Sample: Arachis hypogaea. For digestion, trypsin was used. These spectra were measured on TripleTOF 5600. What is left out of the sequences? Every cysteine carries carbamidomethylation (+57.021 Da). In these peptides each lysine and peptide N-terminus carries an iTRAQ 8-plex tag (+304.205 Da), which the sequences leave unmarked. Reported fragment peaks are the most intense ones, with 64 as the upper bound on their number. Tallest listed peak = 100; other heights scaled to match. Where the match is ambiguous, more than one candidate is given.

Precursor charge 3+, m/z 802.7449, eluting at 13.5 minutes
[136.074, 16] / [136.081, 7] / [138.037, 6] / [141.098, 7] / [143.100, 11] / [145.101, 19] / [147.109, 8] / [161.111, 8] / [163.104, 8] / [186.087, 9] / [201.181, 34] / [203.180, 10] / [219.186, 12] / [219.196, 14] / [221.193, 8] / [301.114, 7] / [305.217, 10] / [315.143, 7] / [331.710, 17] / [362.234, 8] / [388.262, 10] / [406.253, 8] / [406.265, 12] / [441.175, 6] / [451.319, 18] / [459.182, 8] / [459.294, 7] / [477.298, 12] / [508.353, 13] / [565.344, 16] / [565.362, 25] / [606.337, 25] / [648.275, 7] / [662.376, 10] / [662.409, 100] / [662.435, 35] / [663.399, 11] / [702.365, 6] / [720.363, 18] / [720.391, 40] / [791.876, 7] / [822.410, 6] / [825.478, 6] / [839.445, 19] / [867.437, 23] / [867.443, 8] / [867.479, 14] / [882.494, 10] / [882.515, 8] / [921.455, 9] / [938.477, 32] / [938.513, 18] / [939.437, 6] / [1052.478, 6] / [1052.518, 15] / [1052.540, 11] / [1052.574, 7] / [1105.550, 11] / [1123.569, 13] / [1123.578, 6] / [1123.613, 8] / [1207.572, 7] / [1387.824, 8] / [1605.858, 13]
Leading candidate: TAENFANATGDQGYPGGK
Probability correct: 99%
PTMs: only the fixed ones; Elemental formula: C90[13C]14H160N28[15N]2O35; Monoisotopic mass: 2405.2073 Da; Mass error: +2.3 ppm; Matched intensity: 45%; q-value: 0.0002; Protein: Chlorophyll a-b binding protein, chloroplastic (Ahy_B10g101278, A0A444WZ23); Protein's organism: Arachis hypogaea
Interpreted peaks: [(662.41, "y4"), (720.39, "b4"), (938.48, "b6"), (606.34, "b3"), (565.36, "y3"), (451.32, "y1"), (331.71, "y4^2+"), (136.07, "Imm-Y"), (1123.57, "b8"), (477.30, "b2"), (406.27, "b1"), (1105.55, "b8-H2O"), (1052.54, "b7"), (882.49, "y6"), (921.46, "b6-NH3"), (186.09, "int AN"), (867.44, "b5"), (459.29, "b2-H2O"), (1207.57, "b9-NH3"), (301.11, "int GDQ"), (702.37, "b4-H2O"), (825.48, "y5")]